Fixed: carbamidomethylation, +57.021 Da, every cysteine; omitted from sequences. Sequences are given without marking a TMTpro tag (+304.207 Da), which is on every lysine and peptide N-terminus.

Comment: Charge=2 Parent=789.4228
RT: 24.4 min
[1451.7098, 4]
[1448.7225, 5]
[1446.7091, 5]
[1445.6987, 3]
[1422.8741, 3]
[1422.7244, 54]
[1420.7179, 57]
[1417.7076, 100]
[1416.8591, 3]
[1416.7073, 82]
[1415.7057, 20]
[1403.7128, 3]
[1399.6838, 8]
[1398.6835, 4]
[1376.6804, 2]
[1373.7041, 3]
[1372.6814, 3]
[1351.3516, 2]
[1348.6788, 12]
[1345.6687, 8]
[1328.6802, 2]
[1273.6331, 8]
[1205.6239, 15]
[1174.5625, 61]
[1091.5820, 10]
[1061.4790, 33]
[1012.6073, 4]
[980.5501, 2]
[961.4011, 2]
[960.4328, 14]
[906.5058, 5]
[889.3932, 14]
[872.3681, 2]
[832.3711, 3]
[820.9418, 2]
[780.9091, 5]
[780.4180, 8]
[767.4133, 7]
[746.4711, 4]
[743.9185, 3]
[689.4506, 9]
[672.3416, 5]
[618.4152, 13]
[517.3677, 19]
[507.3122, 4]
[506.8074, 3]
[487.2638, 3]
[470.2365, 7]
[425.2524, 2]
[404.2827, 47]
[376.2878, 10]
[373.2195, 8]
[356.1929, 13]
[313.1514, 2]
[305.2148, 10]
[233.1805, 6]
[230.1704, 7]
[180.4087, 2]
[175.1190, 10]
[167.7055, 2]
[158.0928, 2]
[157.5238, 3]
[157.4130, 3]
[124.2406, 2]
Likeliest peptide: VLTAGCGQNPTR (confidence 0.99)
Precursor mass error: -0.4 ppm
Matched intensity: 43%
Cleavages seen: 9 of 11
Peptide ends: one end was not made by the enzyme
Labelled peaks: y11 at 1174.56, b1 at 404.28, y10 at 1061.48, b2 at 517.37, b9 at 1205.62, y9 at 960.43, y8 at 889.39, y3-NH3 at 356.19, b3 at 618.42, y1 at 175.12, a1 at 376.29, tag ion at 305.21, b8 at 1091.58, b4 at 689.45, y3 at 373.22, prec-H2O++ at 780.42, y4-NH3 at 470.24, prec-NH3++ at 780.91, y6 at 672.34, b6 at 906.51, b5 at 746.47, y7 at 832.37, y4 at 487.26, internal NPT at 313.15, y1-NH3 at 158.09, y8-NH3 at 872.37

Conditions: The analysed material came from Mus musculus. Sample conditions: extract: streptavidin-enriched biotinylated proteins; fraction: fraction 8. The protease used was trypsin. Fragmentation technique: HCD.